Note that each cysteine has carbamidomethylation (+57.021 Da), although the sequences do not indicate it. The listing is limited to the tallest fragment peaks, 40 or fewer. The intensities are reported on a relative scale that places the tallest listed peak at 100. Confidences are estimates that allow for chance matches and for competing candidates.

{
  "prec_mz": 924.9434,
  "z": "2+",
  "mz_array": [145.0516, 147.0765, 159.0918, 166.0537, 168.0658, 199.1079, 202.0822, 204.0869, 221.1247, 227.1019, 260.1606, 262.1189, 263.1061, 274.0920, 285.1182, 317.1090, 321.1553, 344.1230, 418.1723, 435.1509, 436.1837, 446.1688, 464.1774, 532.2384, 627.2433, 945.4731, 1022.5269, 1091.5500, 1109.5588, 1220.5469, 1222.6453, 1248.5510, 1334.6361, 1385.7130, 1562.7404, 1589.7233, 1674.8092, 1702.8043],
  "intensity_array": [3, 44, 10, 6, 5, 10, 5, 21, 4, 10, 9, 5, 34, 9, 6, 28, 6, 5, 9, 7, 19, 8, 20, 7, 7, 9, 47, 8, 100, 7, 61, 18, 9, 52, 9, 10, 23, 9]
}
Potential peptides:
1) DSGGFYISPRSTFSSLQ (confidence 90%)
Mods: none
Molecular formula: C82H121N21O28
Monoisotopic mass: 1847.8690 Da
Mass error: +1.8 ppm
Explained intensity: 69%
Bonds covered: 7 of 16
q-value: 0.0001
Organism: Mus musculus
Observed mass: 1847.872 Da
Order not shown by the fragments: D1-G4, P9-S15
Fragment annotation:
- 147.0765: y1
- 202.0822: SGG internal
- 260.1606: y2
- 262.1189: GGF internal
- 317.1090: b4
- 436.1837: a5
- 446.1688: b5-H2O
- 464.1774: b5
- 627.2433: b6
- 1022.5269: y9
- 1091.5500: y10-H2O
- 1109.5588: y10
- 1222.6453: y11
- 1385.7130: y12
- 1589.7233: b15
- 1674.8092: a16
- 1702.8043: b16

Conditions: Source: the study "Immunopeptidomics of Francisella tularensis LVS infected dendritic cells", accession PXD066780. These are peptides measured without any protease digest. The instrument used was Q Exactive.